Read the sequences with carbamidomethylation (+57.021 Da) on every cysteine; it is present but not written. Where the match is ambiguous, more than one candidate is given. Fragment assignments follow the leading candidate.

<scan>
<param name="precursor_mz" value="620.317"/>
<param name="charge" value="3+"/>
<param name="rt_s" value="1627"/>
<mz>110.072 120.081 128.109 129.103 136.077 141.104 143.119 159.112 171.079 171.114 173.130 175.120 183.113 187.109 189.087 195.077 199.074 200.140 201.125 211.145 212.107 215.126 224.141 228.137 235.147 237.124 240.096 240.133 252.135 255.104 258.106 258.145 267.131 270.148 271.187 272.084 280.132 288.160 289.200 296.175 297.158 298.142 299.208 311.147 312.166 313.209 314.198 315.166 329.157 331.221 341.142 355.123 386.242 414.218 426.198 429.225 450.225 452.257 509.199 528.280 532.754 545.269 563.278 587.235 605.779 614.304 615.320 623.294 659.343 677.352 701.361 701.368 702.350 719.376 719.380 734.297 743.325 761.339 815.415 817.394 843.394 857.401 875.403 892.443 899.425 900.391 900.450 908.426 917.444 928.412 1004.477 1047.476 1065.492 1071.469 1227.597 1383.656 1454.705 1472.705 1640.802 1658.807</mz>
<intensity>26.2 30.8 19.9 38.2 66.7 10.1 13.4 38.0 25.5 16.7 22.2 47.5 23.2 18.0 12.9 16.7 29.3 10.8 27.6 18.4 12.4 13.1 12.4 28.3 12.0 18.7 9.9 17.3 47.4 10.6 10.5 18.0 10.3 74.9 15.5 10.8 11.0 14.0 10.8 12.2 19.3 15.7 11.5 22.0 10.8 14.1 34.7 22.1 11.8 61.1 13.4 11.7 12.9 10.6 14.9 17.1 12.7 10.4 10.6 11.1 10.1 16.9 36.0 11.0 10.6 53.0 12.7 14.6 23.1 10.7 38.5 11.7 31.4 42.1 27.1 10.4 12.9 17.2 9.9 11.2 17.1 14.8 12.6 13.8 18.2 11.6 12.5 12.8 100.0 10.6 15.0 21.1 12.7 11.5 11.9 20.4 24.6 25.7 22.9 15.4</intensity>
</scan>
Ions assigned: y(1) +R 175.120, y(2) +R 331.221, y(6) 719.380, y(10) 2+ 623.294, y(13) +AGV 1472.705, y(15) +SV 1658.807, b(2) +VT 201.125, b(3) +S 288.160, b(12) 1227.597, y(2)-H2O 313.209, y(2)-NH3 314.198, y(3)-NH3 429.225, y(4)-NH3 528.280, y(5)-NH3 615.320, y(6)-H2O 701.368, y(6)-NH3 702.350, y(7)-NH3 817.394, y(8)-H2O 917.444, y(9)-NH3 1065.492, y(9)-H2O 2+ 532.754, y(12)-H2O 1383.656, y(13)-H2O 1454.705, y(15)-H2O 1640.802, b(2)-H2O 183.113, b(3)-H2O 270.148, a(2) 173.130, precursor-H2O 3+ 614.304, int. VA-CO 143.119, int. SV-CO 159.112, int. TS-H2O 171.079, int. VA 171.114, int. SV 187.109, int. TS 189.087, int. VAG 228.137, int. SVA-H2O 240.133, int. SVA 258.145, int. SVAG 315.166, Imm-F 120.081, Imm-Y 136.077
Putative IDs: {"VTSVAGVYFTDSSVDRR": 0.99}
PTMs: none
Formula: C80H127N23O28
Calculated mass: 1857.9221 Da
Explained intensity: 52%
Cleavages seen: 8 of 16
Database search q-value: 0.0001

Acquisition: The sample is from Oryctolagus cuniculus cuniculus. Pooled sperm membrane protein extracts resolved by 1D SDS-PAGE, 5 gel slices in-gel trypsin digested; nanoLC C18 30-min gradient on TripleTOF 5600, data-dependent acquisition for SWATH spectral library. Sample conditions: strain: paternal line R; material: spermatozoa. The protease used was trypsin. Recorded on TripleTOF 5600.